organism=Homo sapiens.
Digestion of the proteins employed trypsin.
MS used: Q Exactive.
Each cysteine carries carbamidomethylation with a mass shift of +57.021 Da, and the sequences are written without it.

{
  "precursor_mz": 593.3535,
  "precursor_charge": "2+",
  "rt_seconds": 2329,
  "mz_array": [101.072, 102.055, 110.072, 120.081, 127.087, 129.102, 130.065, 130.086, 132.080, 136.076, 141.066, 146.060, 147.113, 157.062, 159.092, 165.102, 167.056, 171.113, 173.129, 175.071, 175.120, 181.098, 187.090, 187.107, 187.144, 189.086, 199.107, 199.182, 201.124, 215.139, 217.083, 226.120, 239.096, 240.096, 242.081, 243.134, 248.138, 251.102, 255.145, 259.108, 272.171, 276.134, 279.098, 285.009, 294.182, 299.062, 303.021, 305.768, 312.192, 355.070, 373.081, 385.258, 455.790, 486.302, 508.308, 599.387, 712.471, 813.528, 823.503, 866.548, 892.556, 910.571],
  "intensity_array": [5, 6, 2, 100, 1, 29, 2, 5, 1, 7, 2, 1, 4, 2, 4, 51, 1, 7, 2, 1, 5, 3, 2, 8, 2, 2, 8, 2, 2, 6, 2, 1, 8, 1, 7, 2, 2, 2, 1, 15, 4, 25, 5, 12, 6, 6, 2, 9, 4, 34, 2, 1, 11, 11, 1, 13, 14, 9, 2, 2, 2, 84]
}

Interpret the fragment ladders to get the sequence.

In neutral form, the 2+ precursor at m/z 593.3535 has a mass of 1184.692 Da.

y ladder (C-terminus first), start = water + proton (19.018):
y1 175.120: +156.102 = R
y2 272.171: +97.051 = P
y3 385.258: +113.087 = L/I
y4 486.302: +101.044 = T
y5 599.387: +113.085 = L/I
y6 712.471: +113.084 = L/I
y8 910.571: +198.100 = a gap that could be P + T
Beyond the last y ion, up to the whole peptide (MH+): 275.13 = a gap that could be F + Q, or K + M(+15.99)

Combined: [gap 275.13][gap 198.100]LLTLPR. These steps give only the mass of each gap. Each L may be isoleucine.

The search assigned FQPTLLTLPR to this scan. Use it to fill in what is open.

- FQ: calculated 275.127, observed 275.13
- PT: calculated 198.100, observed 198.100
The whole peptide comes to 1184.692 Da, against 1184.692 measured.

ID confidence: secure, 99%
Labelled peaks:
mz,ion
175.120,y1
272.171,y2
385.258,y3
486.302,y4
599.387,y5
712.471,y6
910.571,y8
455.790,y8 2+
276.134,b2
255.145,y2-NH3
892.556,y8-H2O
259.108,b2-NH3
248.138,a2
171.113,internal PT-CO
181.098,internal PT-H2O
187.144,internal TL-CO
199.107,internal PT
215.139,internal TL
226.120,internal QP
294.182,internal PTL-H2O
312.192,internal PTL
101.072,immonium Q
120.081,immonium F